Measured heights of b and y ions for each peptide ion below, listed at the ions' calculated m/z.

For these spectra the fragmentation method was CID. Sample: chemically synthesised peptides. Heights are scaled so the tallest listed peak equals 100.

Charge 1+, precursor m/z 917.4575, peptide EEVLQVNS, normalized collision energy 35
m/z 358.1609 | intensity 6 | ann b3; m/z 447.2198 | intensity 8 | ann y4
m/z 471.2449 | intensity 5 | ann b4; m/z 560.3038 | intensity 10 | ann y5
m/z 599.3035 | intensity 27 | ann b5; m/z 659.3723 | intensity 6 | ann y6
m/z 698.3719 | intensity 100 | ann b6; m/z 812.4149 | intensity 32 | ann b7

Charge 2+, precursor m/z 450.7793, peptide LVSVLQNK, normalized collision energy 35
m/z 213.1598 | intensity 26 | ann b2; m/z 261.1557 | intensity 2 | ann y2
m/z 300.1918 | intensity 3 | ann b3; m/z 344.7030 | intensity 1 | ann y6(2+)
m/z 389.2143 | intensity 5 | ann y3; m/z 399.2602 | intensity 3 | ann b4
m/z 502.2984 | intensity 11 | ann y4; m/z 512.3442 | intensity 3 | ann b5
m/z 601.3668 | intensity 5 | ann y5; m/z 640.4028 | intensity 2 | ann b6
m/z 688.3988 | intensity 100 | ann y6; m/z 787.4672 | intensity 1 | ann y7

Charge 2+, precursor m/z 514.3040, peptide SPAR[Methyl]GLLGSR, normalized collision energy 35
m/z 175.1190 | intensity 22 | ann y1; m/z 185.0921 | intensity 9 | ann b2
m/z 242.1373 | intensity 3 | ann b5(2+); m/z 256.1292 | intensity 14 | ann b3
m/z 262.1510 | intensity 2 | ann y2; m/z 273.1739 | intensity 2 | ann y5(2+)
m/z 301.6847 | intensity 23 | ann y6(2+); m/z 319.1725 | intensity 13 | ann y3
m/z 355.2214 | intensity 2 | ann b7(2+); m/z 383.7321 | intensity 7 | ann b8(2+)
m/z 386.7430 | intensity 8 | ann y7(2+); m/z 422.2616 | intensity 17 | ann y8(2+)
m/z 426.2459 | intensity 17 | ann b4; m/z 427.2481 | intensity 16 | ann b9(2+)
m/z 432.2565 | intensity 19 | ann y4; m/z 470.7880 | intensity 11 | ann y9(2+)
m/z 483.2674 | intensity 15 | ann b5; m/z 545.3406 | intensity 8 | ann y5
m/z 596.3515 | intensity 16 | ann b6; m/z 602.3621 | intensity 100 | ann y6
m/z 709.4355 | intensity 43 | ann b7; m/z 766.4570 | intensity 23 | ann b8
m/z 772.4788 | intensity 1 | ann y7; m/z 843.5159 | intensity 1 | ann y8
m/z 853.4890 | intensity 42 | ann b9

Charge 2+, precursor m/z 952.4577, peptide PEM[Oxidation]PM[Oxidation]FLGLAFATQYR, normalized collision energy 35
m/z 338.1823 | intensity 7 | ann y2; m/z 374.1380 | intensity 38 | ann b3
m/z 466.2408 | intensity 7 | ann y3; m/z 567.2885 | intensity 21 | ann y4
m/z 618.2262 | intensity 3 | ann b5; m/z 638.3256 | intensity 31 | ann y5
m/z 765.2946 | intensity 10 | ann b6; m/z 765.8923 | intensity 31 | ann y13(2+)
m/z 785.3940 | intensity 45 | ann y6; m/z 839.4100 | intensity 41 | ann y14(2+)
m/z 856.4312 | intensity 59 | ann y7; m/z 878.3787 | intensity 31 | ann b7
m/z 935.4001 | intensity 10 | ann b8; m/z 969.5153 | intensity 17 | ann y8
m/z 1026.5367 | intensity 100 | ann y9; m/z 1048.4843 | intensity 14 | ann b9
m/z 1119.5214 | intensity 14 | ann b10; m/z 1139.6207 | intensity 34 | ann y10
m/z 1266.5897 | intensity 10 | ann b11; m/z 1286.6892 | intensity 17 | ann y11
m/z 1337.6268 | intensity 7 | ann b12; m/z 1530.7773 | intensity 90 | ann y13
m/z 1729.7964 | intensity 3 | ann b15

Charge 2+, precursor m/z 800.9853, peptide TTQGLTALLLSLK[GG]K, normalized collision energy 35
m/z 331.1612 | intensity 2 | ann b3; m/z 388.1827 | intensity 4 | ann b4
m/z 389.2507 | intensity 19 | ann y2; m/z 464.8131 | intensity 5 | ann y7(2+)
m/z 500.3317 | intensity 2 | ann y8(2+); m/z 501.2667 | intensity 6 | ann b5
m/z 502.3347 | intensity 21 | ann y3; m/z 550.8555 | intensity 2 | ann y9(2+)
m/z 589.3668 | intensity 100 | ann y4; m/z 602.3144 | intensity 4 | ann b6
m/z 635.9083 | intensity 4 | ann y11(2+); m/z 673.3515 | intensity 7 | ann b7
m/z 699.9376 | intensity 25 | ann y12(2+); m/z 702.4509 | intensity 65 | ann y5
m/z 727.9325 | intensity 2 | ann b13(2+); m/z 750.4614 | intensity 14 | ann y13(2+)
m/z 786.4356 | intensity 11 | ann b8; m/z 815.5349 | intensity 53 | ann y6
m/z 899.5197 | intensity 15 | ann b9; m/z 928.6190 | intensity 47 | ann y7
m/z 999.6561 | intensity 45 | ann y8; m/z 1012.6037 | intensity 19 | ann b10
m/z 1099.6357 | intensity 5 | ann b11; m/z 1100.7037 | intensity 75 | ann y9
m/z 1212.7198 | intensity 1 | ann b12; m/z 1213.7878 | intensity 8 | ann y10
m/z 1270.8093 | intensity 25 | ann y11; m/z 1398.8679 | intensity 4 | ann y12
m/z 1454.8577 | intensity 11 | ann b13

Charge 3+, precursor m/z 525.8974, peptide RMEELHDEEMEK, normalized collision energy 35
m/z 268.6229 | intensity 1 | ann y4(2+); m/z 276.1554 | intensity 3 | ann y2
m/z 288.1489 | intensity 3 | ann b2; m/z 398.6922 | intensity 18 | ann b6(2+)
m/z 407.1959 | intensity 14 | ann y3; m/z 417.1915 | intensity 11 | ann b3
m/z 456.2056 | intensity 33 | ann b7(2+); m/z 459.1871 | intensity 50 | ann y7(2+)
m/z 515.7291 | intensity 100 | ann y8(2+); m/z 520.7269 | intensity 21 | ann b8(2+)
m/z 536.2385 | intensity 4 | ann y4; m/z 546.2341 | intensity 73 | ann b4
m/z 580.2504 | intensity 5 | ann y9(2+); m/z 585.2482 | intensity 58 | ann b9(2+)
m/z 644.7717 | intensity 1 | ann y10(2+); m/z 650.7684 | intensity 32 | ann b10(2+)
m/z 659.3181 | intensity 59 | ann b5; m/z 665.2811 | intensity 17 | ann y5
m/z 710.2920 | intensity 4 | ann y11(2+); m/z 715.2897 | intensity 62 | ann b11(2+)
m/z 780.3080 | intensity 57 | ann y6; m/z 796.3770 | intensity 7 | ann b6
m/z 911.4040 | intensity 4 | ann b7; m/z 917.3669 | intensity 7 | ann y7
m/z 1040.4465 | intensity 1 | ann b8; m/z 1169.4891 | intensity 1 | ann b9

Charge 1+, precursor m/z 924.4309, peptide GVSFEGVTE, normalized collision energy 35
m/z 391.1976 | intensity 1 | ann b4; m/z 405.1980 | intensity 2 | ann y4
m/z 520.2402 | intensity 24 | ann b5; m/z 534.2406 | intensity 11 | ann y5
m/z 577.2617 | intensity 10 | ann b6; m/z 676.3301 | intensity 100 | ann b7
m/z 681.3090 | intensity 14 | ann y6; m/z 768.3410 | intensity 25 | ann y7
m/z 777.3777 | intensity 77 | ann b8; m/z 867.4094 | intensity 6 | ann y8

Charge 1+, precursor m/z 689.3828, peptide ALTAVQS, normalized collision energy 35
m/z 234.1084 | intensity 3 | ann y2; m/z 286.1761 | intensity 2 | ann b3
m/z 333.1768 | intensity 7 | ann y3; m/z 357.2133 | intensity 16 | ann b4
m/z 404.2140 | intensity 3 | ann y4; m/z 456.2816 | intensity 100 | ann b5
m/z 505.2617 | intensity 10 | ann y5; m/z 584.3402 | intensity 84 | ann b6